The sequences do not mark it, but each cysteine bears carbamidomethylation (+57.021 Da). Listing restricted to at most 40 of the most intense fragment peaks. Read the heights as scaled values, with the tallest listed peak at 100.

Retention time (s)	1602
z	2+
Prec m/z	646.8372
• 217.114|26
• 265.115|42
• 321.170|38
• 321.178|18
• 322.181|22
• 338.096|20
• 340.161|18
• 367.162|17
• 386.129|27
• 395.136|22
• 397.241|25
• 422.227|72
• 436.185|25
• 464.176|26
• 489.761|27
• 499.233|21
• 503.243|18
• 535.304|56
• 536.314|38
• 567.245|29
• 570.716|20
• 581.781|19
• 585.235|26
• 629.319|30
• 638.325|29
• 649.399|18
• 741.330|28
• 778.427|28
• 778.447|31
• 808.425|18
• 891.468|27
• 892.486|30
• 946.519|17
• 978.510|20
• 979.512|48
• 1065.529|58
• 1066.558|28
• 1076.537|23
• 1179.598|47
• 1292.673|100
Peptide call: LNSSNEILTSSK (99%)
Cleavages seen: 7 of 11
Peak annotations: 1292.67 (precursor); 422.23 (y4); 1065.53 (y10); 535.30 (y5); 1179.60 (y11); 638.33 (precursor-17^2); 741.33 (b7-17); 891.47 (y8); 489.76 (y9^2); 217.11 (y2-17); 978.51 (y9); 581.78 (y11-17^2); 321.18 (y3)

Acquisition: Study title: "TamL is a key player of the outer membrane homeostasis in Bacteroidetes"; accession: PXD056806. Species of origin: Flavobacterium johnsoniae. The sample: medium: CYE medium. Protein cleavage by trypsin. Instrument | timsTOF Pro.